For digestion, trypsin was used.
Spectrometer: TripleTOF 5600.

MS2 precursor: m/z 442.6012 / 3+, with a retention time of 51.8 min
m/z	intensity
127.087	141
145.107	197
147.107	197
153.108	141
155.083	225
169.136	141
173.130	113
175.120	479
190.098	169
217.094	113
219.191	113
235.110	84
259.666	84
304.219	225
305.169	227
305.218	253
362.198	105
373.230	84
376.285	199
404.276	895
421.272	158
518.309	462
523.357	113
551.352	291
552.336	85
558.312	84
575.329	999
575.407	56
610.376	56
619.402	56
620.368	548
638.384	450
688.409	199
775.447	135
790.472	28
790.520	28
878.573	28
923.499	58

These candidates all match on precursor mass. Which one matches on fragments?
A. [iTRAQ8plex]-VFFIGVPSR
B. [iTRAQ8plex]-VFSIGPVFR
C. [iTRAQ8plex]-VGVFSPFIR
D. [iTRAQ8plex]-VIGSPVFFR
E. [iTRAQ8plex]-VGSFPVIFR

B, peptide [iTRAQ8plex]-VFSIGPVFR. Count the b and y ions that match: 4 for A, 8 for B, 2 for C, 2 for D and 2 for E.

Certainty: secure, 99%
Matched peaks: 175.120 is y1; 518.309 is y4; 575.329 is y5; 688.409 is y6; 775.447 is y7; 404.276 is b1; 551.352 is b2; 638.384 is b3; 558.312 is y5-NH3; 620.368 is b3-H2O; 790.472 is b5-H2O; 376.285 is a1; 523.357 is a2; 610.376 is a3; 127.087 is internal GP-CO; 155.083 is internal GP; 235.110 is internal FS